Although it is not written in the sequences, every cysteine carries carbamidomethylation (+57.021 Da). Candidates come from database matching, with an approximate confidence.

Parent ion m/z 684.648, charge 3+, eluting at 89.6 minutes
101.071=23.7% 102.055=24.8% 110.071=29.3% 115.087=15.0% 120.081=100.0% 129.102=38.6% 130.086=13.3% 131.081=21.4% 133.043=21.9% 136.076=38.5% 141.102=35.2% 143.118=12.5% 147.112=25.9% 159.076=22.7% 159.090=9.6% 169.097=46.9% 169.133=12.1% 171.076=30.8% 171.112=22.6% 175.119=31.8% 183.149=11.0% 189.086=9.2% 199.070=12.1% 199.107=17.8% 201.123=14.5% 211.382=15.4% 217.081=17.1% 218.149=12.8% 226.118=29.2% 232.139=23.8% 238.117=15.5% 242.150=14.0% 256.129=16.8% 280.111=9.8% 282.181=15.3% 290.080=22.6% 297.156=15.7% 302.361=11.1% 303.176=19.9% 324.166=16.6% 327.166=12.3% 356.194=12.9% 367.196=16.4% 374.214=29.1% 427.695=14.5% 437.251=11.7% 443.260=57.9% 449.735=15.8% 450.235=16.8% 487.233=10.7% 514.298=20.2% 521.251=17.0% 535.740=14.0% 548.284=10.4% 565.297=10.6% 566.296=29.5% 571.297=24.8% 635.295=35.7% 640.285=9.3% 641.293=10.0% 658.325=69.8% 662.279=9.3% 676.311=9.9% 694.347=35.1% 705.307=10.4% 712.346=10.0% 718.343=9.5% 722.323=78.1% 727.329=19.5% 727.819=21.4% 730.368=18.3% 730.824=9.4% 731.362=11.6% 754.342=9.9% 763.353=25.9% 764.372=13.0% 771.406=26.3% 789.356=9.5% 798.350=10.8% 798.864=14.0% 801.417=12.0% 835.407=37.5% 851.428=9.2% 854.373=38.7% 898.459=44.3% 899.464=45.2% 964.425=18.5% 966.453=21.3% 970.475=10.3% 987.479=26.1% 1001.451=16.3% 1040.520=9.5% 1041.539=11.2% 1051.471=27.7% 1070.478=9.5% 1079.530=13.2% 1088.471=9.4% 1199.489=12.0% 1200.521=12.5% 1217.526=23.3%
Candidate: VSHLEQCFSELSNM[+15.9949]AAGR
Match confidence: 99%
Other contenders: none
Modifications: oxidation on M14
Calculated monoisotopic mass: 2050.9201 Da
Backbone bonds with an ion: 15 of 17
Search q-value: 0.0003
Measured neutral mass: 2050.922 Da
Marked peaks: y1 at 175.119, y2 at 232.139, y3 at 303.176, y4 at 374.214, y5 at 521.251, y6 at 635.295, y7 at 722.323, y8 at 835.407, y10 at 1051.471, b3 at 324.166, b4 at 437.251, b5 at 566.296, b6 at 694.347, b7 at 854.373, b7 2+ at 427.695, b8 at 1001.451, b9 at 1088.471, b10 at 1217.526, y6-CH4SO at 571.297, y7-CH4SO at 658.325, y7-NH3 at 705.307, y8-CH4SO at 771.406, y10-CH4SO at 987.479, b2-H2O at 169.097, b5-H2O at 548.284, b9-H2O at 1070.478, b9-H2O 2+ at 535.740, b10-H2O at 1199.489, b10-NH3 at 1200.521, immonium Q at 101.071, immonium E at 102.055, immonium H at 110.071, immonium F at 120.081, immonium C(cam) at 133.043

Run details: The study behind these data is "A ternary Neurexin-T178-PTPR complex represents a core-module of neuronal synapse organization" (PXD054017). Species listed for the study: Mus musculus and Rattus norvegicus. Recorded for this sample: material: brain membrane fraction; treatment: none (input membranes); method: Q Exactive HF-X, HCD top25. The digesting enzyme was trypsin. Acquired with HCD fragmentation.